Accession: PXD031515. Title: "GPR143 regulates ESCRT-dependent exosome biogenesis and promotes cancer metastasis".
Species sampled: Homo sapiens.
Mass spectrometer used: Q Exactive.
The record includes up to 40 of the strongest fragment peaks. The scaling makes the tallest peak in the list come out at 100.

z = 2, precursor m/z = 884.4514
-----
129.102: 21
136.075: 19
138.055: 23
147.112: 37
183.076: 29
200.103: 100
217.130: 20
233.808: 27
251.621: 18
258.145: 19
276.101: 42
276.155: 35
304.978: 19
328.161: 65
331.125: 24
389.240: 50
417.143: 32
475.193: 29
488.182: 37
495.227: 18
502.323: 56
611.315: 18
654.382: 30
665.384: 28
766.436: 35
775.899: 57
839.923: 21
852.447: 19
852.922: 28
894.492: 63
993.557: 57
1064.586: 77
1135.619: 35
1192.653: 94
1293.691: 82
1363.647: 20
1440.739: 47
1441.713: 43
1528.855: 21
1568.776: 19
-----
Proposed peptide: AQQM(ox)TGAAVQTYLLEK [99%]
Modified residues: oxidation on M4; Calculated monoisotopic mass: 1766.8873 Da; Bonds covered: 14 of 15; Precursor neutral mass: 1766.888 Da
Fragment matches: 129.102 = y1-H2O | 136.075 = imm(Y) | 147.112 = y1 | 183.076 = b2-NH3 | 200.103 = b2 | 258.145 = y2-H2O | 276.101 = internal-QM(ox) | 276.155 = y2 | 328.161 = b3 | 389.240 = y3 | 475.193 = b4 | 502.323 = y4 | 665.384 = y5 | 766.436 = y6 | 775.899 = y14-H2O^2+ | 839.923 = y15-H2O^2+ | 852.447 = parent-CH4SO^2+ | 894.492 = y7 | 993.557 = y8 | 1064.586 = y9 | 1135.619 = y10 | 1192.653 = y11 | 1293.691 = y12 | 1440.739 = y13 | 1568.776 = y14